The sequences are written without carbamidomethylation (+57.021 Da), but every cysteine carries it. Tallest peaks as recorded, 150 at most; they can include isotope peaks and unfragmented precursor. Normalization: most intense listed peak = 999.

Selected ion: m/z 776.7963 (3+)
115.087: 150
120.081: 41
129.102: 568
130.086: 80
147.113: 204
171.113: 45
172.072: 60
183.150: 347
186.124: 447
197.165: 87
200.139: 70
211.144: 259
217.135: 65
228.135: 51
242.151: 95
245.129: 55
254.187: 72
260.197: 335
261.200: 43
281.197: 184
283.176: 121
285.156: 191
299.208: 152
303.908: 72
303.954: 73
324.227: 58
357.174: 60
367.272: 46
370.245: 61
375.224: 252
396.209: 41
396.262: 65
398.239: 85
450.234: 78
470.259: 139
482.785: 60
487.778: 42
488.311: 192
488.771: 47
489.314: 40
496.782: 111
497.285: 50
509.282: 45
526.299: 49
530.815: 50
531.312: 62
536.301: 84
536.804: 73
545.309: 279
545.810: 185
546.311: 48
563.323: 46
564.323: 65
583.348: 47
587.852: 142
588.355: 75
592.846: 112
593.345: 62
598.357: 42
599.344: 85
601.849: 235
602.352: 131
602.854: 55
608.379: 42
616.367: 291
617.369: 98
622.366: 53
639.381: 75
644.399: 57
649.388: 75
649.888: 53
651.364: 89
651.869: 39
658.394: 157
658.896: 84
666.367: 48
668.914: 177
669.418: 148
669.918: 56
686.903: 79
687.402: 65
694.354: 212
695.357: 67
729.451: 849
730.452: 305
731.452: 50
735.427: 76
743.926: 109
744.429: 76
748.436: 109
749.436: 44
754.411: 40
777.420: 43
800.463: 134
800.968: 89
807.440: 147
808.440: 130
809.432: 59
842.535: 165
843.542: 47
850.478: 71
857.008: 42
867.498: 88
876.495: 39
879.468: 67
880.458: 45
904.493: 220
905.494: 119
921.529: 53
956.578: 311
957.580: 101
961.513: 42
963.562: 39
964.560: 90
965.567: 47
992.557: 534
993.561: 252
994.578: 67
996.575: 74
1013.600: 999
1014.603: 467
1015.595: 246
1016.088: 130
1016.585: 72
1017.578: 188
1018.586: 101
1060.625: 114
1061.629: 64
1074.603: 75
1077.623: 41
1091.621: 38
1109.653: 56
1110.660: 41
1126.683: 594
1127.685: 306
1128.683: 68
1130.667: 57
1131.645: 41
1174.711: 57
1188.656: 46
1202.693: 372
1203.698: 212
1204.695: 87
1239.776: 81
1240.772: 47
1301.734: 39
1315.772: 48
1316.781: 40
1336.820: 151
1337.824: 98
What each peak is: 147.113 y_1 +K; 260.197 y_2 +I; 375.224 y_3 +D; 488.311 y_4 +I; 616.367 y_5 +Q; 729.451 y_6 +L; 842.535 y_7 +I; 956.578 y_8 +N; 1013.600 y_9 +G; 1126.683 y_10 +I; 1239.776 y_11 +I; 1336.820 y_12 +P; 668.914 y_12++; 186.124 b_2 +GK; 299.208 b_3 +L; 396.262 b_4 +P; 748.436 b_8; 992.557 b_10 +PF; 496.782 b_10++; 545.309 b_11++ +P; 1202.693 b_12 +I; 601.849 b_12++; 1315.772 b_13 +I; 658.394 b_13++; 686.903 b_14++ +G; 743.926 b_15++ +N; 800.463 b_16++ +I; 857.008 b_17++ +L; 129.102 y_1-H2O; 130.086 y_1-NH3; 598.357 y_5-H2O; 599.344 y_5-NH3; 996.575 y_9-NH3; 1109.653 y_10-NH3; 281.197 b_3-H2O; 487.778 b_10-H2O++; 536.301 b_11-H2O++; 592.846 b_12-H2O++; 649.388 b_13-H2O++; 964.560 a_10; 171.113 int IG; 172.072 int GN; 183.150 int LP-CO; 200.139 int NI-CO; 211.144 int LP; 217.135 int PF-CO; 228.135 int NI; 242.151 int LQ; 245.129 int PF; 285.156 int IGN; 324.227 int PII; 357.174 int QID; 398.239 int IIGN; 450.234 int PPGPT; 470.259 int LQID; 608.379 int PIIGNI; 120.081 imm. F; 261.200 y_2 13C; 489.314 y_4 13C; 497.285 b_10++ 13C; 536.804 b_11-H2O++ 13C; 545.810 b_11++ 13C; 546.311 b_11++ 13C2; 593.345 b_12-H2O++ 13C; 602.352 b_12++ 13C; 602.854 b_12++ 13C2; 617.369 y_5 13C; 649.888 b_13-H2O++ 13C; 658.896 b_13++ 13C; 669.418 y_12++ 13C; 669.918 y_12++ 13C2; 687.402 b_14++ 13C; 730.452 y_6 13C; 731.452 y_6 13C2; 744.429 b_15++ 13C; 749.436 b_8 13C; 800.968 b_16++ 13C; 843.542 y_7 13C; 957.580 y_8 13C; 965.567 a_10 13C; 993.561 b_10 13C; 1014.603 y_9 13C; 1110.660 y_10-NH3 13C; 1127.685 y_10 13C; 1128.683 y_10 13C2; 1203.698 b_12 13C; 1204.695 b_12 13C2; 1240.772 y_11 13C; 1316.781 b_13 13C; 1337.824 y_12 13C
First choice: GKLPPGPTPFPIIGNILQIDIK
Match confidence: 99%
PTMs: none
Explained intensity: 75%
Protein: Cytochrome P450 2C55 (Cyp2c55, Q9D816)
Position in protein: 27-48
Measured neutral mass: 2327.367 Da

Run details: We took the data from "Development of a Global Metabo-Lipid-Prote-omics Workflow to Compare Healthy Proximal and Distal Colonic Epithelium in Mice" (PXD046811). In terms of species, the sample is from Mus musculus. Sample conditions: genotype: wild type; health: healthy. Protein digestion was performed with trypsin. Mass spectrometer Q Exactive HF-X, fragmentation HCD.